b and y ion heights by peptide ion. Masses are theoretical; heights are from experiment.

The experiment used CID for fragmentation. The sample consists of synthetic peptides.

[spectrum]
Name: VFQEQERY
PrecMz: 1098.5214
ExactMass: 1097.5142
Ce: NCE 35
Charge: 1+
m/z	Rel. Int.	assignment
338.18	0.32	y2
375.20	0.07	b3
467.22	0.07	y3
504.25	0.14	b4
595.28	0.71	y4
632.30	0.11	b5
724.33	0.10	y5
761.35	0.13	b6
852.38	0.10	y6
917.45	1.00	b7
999.45	0.06	y7

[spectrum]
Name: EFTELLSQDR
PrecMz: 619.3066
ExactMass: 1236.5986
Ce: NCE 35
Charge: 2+
m/z	Rel. Int.	assignment
175.12	0.01	y1
277.12	0.03	b2
290.15	0.11	y2
378.17	0.01	b3
418.20	0.17	y3
481.25	0.05	y8^2+
505.24	1.00	y4
507.21	0.05	b4
731.40	0.22	y6
733.38	0.22	b6
820.41	0.04	b7
860.45	0.09	y7
948.47	0.04	b8
961.49	0.14	y8
1063.49	0.02	b9

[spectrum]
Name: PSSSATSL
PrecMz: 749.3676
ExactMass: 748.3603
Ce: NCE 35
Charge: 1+
m/z	Rel. Int.	assignment
272.12	0.06	b3
320.18	0.05	y3
359.16	0.12	b4
391.22	0.03	y4
430.19	0.49	b5
478.25	0.19	y5
531.24	1.00	b6
565.28	0.33	y6
618.27	0.53	b7
652.31	0.03	y7

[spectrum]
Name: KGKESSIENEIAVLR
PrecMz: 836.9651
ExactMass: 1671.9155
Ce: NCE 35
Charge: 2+
m/z	Rel. Int.	assignment
288.20	0.07	y2
314.22	0.10	b3
365.71	0.01	b7^2+
387.27	0.07	y3
407.74	0.03	y7^2+
443.26	0.05	b4
458.31	0.21	y4
530.29	0.06	b5
551.77	0.01	b10^2+
571.39	0.31	y5
572.32	0.08	y10^2+
608.31	0.03	b11^2+
617.33	0.09	b6
643.83	0.03	b12^2+
680.36	0.02	y12^2+
693.37	0.04	b13^2+
700.44	0.14	y6
730.41	0.28	b7
744.41	0.49	y13^2+
749.91	0.02	b14^2+
772.92	0.65	y14^2+
814.48	0.63	y7
859.45	0.18	b8
943.52	0.83	y8
973.49	0.07	b9
1056.60	0.42	y9
1102.54	0.19	b10
1143.64	0.50	y10
1215.62	0.13	b11
1230.67	1.00	y11
1286.66	0.07	b12
1359.71	0.49	y12
1385.73	0.11	b13
1487.81	0.03	y13
1498.81	0.12	b14
1544.83	0.08	y14

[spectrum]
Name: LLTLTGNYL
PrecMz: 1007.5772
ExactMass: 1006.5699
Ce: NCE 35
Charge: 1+
m/z	Rel. Int.	assignment
328.22	0.01	b3
409.21	0.01	y3
441.31	0.02	b4
542.35	0.10	b5
567.28	0.29	y5
599.38	0.05	b6
680.36	0.22	y6
713.42	0.18	b7
781.41	0.32	y7
876.48	1.00	b8
894.49	0.02	y8

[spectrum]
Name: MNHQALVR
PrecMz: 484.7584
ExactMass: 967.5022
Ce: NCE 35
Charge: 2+
m/z	Rel. Int.	assignment
175.12	0.06	y1
246.09	0.05	b2
274.19	0.05	y2
362.22	1.00	y6^2+
383.15	0.12	b3
387.27	0.07	y3
419.24	0.19	y7^2+
458.31	0.32	y4
511.21	0.06	b4
582.25	0.04	b5
586.37	0.45	y5
695.33	0.04	b6
723.43	0.29	y6
794.40	0.07	b7
837.47	0.05	y7

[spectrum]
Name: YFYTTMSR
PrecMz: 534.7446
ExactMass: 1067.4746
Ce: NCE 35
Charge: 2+
m/z	Rel. Int.	assignment
175.12	0.03	y1
262.15	0.02	y2
311.14	0.33	b2
379.68	0.07	y6^2+
393.19	0.07	y3
474.20	0.11	b3
494.24	0.11	y4
575.25	0.04	b4
595.29	0.24	y5
676.30	0.02	b5
758.35	1.00	y6
807.34	0.01	b6
894.37	0.01	b7
905.42	0.03	y7